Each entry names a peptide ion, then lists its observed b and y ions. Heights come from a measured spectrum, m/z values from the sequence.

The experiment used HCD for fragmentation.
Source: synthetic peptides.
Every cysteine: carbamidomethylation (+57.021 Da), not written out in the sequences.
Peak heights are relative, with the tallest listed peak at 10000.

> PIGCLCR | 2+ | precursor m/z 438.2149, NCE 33
175.119;1809 "y1+"
211.144;1188 "b2+"
268.166;261 "b3+"
304.636;93 "y4++"
335.150;261 "y2+"
389.689;164 "y6++"
448.234;480 "y3+"
608.264;630 "y4+"
665.286;10000 "y5+"
701.311;165 "b6+"
778.370;3611 "y6+"

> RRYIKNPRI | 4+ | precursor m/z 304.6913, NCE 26
132.102;178 "y1+"
157.108;555 "b2++"
193.132;2471 "y3++"
238.640;1534 "b3++"
239.822;231 "b5+++"
277.836;1599 "b6+++"
288.203;1593 "y2+"
295.182;2225 "b4++"
313.210;162 "b2+"
359.230;4819 "b5++"
362.221;590 "b8+++"
385.256;10000 "y3+"
416.251;1105 "b6++"
464.777;192 "b7++"
476.273;200 "b3+"
499.299;845 "y4+"
589.357;171 "b4+"

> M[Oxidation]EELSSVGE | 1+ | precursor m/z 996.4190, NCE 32
277.085;6187 "b2+"
406.128;10000 "b3+"
519.212;4338 "b4+"
606.244;1735 "b5+"

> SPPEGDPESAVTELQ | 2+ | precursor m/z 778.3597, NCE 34
147.076;10000 "y1+"
185.092;1692 "b2+"
260.160;4800 "y2+"
282.145;289 "b3+"
411.187;504 "b4+"
468.209;173 "b5+"
490.251;195 "y4+"
583.236;1884 "b6+"
680.289;301 "b7+"
809.331;1138 "b8+"
896.363;955 "b9+"
967.400;2140 "b10+"
1066.469;1199 "b11+"
1167.516;270 "b12+"
1296.559;900 "b13+"

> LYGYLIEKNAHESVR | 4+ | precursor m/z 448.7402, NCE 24
175.119;245 "y1+"
277.155;714 "b2+"
314.164;192 "y5++"
314.170;192 "y8+++"
334.176;466 "b3+"
361.219;132 "y3+"
394.879;112 "y10+++"
406.704;117 "y7++"
432.574;886 "y11+++"
470.752;487 "y8++"
486.928;740 "y12+++"
490.262;548 "y4+"
497.239;136 "b4+"
505.935;10000 "y13+++"
535.273;1428 "y9++"
560.290;8501 "y14+++"
583.316;133 "b10++"
591.815;2595 "y10++"
610.324;141 "b5+"
648.357;1857 "y11++"
729.889;315 "y12++"
758.399;575 "y13++"
812.401;94 "y7+"

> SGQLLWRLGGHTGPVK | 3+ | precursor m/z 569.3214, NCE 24
145.061;938 "b2+"
147.113;1331 "y1+"
273.119;3589 "b3+"
386.203;1829 "b4+"
421.238;662 "b7++"
433.248;382 "y9++"
499.287;1076 "b5+"
501.303;427 "y5+"
506.290;273 "b9++"
511.299;1692 "y10++"
603.331;360 "b11++"
604.338;8145 "y11++"
653.854;312 "b12++"
660.880;9429 "y12++"
695.383;345 "y7+"
717.422;10000 "y13++"
730.891;289 "b14++"
752.405;572 "y8+"
780.426;2598 "b15++"
781.452;2793 "y14++"
809.962;1071 "y15++"

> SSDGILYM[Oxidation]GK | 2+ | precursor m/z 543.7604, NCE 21
147.113;195 "y1+"
175.071;2192 "b2+"
204.134;603 "y2+"
290.098;1019 "b3+"
347.120;1592 "b4+"
351.170;1060 "y3+"
370.704;46 "y6++"
456.728;482 "y8++"
460.204;3208 "b5+"
500.244;390 "y9++"
514.233;4497 "y4+"
573.288;1246 "b6+"
627.317;10000 "y5+"
736.351;293 "b7+"
740.401;1146 "y6+"
797.423;2380 "y7+"
883.387;290 "b8+"
912.450;3665 "y8+"
999.482;140 "y9+"

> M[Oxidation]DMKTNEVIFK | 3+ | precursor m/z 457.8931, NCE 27
147.113;7417 "y1+"
204.136;374 "y3++"
253.670;470 "y4++"
263.070;1913 "b2+"
294.181;9194 "y2+"
394.110;840 "b3+"
407.265;10000 "y3+"
433.673;1760 "b7++"
489.785;3621 "y8++"
506.334;6821 "y4+"
555.305;5757 "y9++"
612.818;5762 "y10++"
623.253;389 "b5+"
635.376;2688 "y5+"
737.296;447 "b6+"
749.419;1802 "y6+"
850.467;4629 "y7+"
866.338;2131 "b7+"
965.407;1477 "b8+"

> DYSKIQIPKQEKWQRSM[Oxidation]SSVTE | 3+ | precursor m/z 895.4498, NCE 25
148.060;3295 "y1+"
249.108;8095 "y2+"
279.098;1225 "b2+"
366.130;1152 "b3+"
494.225;1595 "b4+"
607.309;3428 "b5+"
729.901;2300 "b12++"
735.367;1905 "b6+"
806.375;1227 "y13++"
822.941;1839 "b13++"
848.451;4966 "b7+"
918.949;10000 "y15++"
965.021;1060 "b15++"
975.491;3184 "y16++"
1039.520;6144 "y17++"
1096.062;8859 "y18++"
1160.110;1674 "y19++"
1203.626;2018 "y20++"
1218.621;4982 "b20++"
1226.547;1226 "y10+"

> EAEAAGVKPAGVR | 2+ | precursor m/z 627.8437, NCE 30
175.119;1672 "y1+"
201.087;3105 "b2+"
314.200;318 "y6++"
330.130;2805 "b3+"
331.209;354 "y3+"
392.245;1226 "y8++"
401.167;1638 "b4+"
402.246;327 "y4+"
427.764;2620 "y9++"
463.283;4707 "y10++"
472.204;1089 "b5+"
499.299;9038 "y5+"
527.804;4380 "y11++"
529.225;1497 "b6+"
563.322;2367 "y12++"
627.394;7773 "y6+"
726.462;1920 "y7+"
783.484;10000 "y8+"
854.521;6475 "y9+"
925.558;3081 "y10+"
1054.600;1070 "y11+"
1080.568;325 "b12+"

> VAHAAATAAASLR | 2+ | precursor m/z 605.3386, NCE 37
171.113;178 "b2+"
175.119;1740 "y1+"
288.203;168 "y2+"
308.172;6382 "b3+"
375.235;273 "y3+"
379.209;1649 "b4+"
446.272;351 "y4+"
450.246;876 "b5+"
517.309;654 "y5+"
520.286;2666 "y11++"
521.283;309 "b6+"
555.804;340 "y12++"
588.346;1260 "y6+"
689.394;2795 "y7+"
760.431;4282 "y8+"
764.405;94 "b9+"
831.468;9585 "y9+"
902.505;10000 "y10+"
922.474;143 "b11+"
1039.564;660 "y11+"
1110.601;123 "y12+"